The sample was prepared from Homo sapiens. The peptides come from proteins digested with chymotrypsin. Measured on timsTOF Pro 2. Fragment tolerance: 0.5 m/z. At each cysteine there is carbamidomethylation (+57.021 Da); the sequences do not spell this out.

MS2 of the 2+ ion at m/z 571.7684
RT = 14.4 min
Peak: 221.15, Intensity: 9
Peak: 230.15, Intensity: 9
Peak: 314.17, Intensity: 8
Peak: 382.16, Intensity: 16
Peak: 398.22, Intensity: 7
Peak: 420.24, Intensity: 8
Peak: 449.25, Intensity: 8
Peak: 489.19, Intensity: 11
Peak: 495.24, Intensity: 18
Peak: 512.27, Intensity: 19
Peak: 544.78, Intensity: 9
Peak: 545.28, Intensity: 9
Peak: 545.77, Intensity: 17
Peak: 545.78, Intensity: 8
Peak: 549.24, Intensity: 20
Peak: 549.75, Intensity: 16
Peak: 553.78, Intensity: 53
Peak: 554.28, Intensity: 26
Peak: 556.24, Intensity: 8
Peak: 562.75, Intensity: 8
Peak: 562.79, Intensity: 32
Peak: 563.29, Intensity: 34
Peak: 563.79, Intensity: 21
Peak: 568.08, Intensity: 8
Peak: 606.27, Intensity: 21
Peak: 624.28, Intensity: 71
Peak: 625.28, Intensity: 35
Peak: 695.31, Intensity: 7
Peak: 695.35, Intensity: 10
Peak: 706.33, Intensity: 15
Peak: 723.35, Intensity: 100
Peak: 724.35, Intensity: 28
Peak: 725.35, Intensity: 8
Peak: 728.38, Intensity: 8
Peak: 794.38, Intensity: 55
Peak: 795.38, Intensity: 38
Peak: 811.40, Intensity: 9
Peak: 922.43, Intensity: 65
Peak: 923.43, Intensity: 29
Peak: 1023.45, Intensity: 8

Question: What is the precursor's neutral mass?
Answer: In daltons, 1141.522, from (m/z − 1.00728) × 2.

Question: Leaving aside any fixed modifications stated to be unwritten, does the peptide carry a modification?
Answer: No, none to report.

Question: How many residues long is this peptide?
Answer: The peptide is 10 residues long.

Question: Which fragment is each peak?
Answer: 221.15 y2, 382.16 b3, 420.24 y4, 495.24 b4, 512.27 b9 2+, 562.79 p-H2O 2+, 606.27 b5-H2O, 624.28 b5, 625.28 b5 13C, 695.35 a6, 723.35 b6, 724.35 b6 13C, 794.38 b7, 922.43 b8, 923.43 b8 13C, 1023.45 b9

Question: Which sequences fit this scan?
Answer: EHDLEVAQTT
Match confidence: almost certain
Not ruled out: nothing close

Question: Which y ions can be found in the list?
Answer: y2 and y4.

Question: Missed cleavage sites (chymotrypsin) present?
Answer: Number missed: 1, directly after L4.

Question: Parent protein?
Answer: GTP-binding nuclear protein Ran (RAN, P62826), residues 198 to 207.

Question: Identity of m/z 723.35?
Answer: m/z 723.35 is identified as b6, representing the first 6 residues (EHDLEV), charge 1+.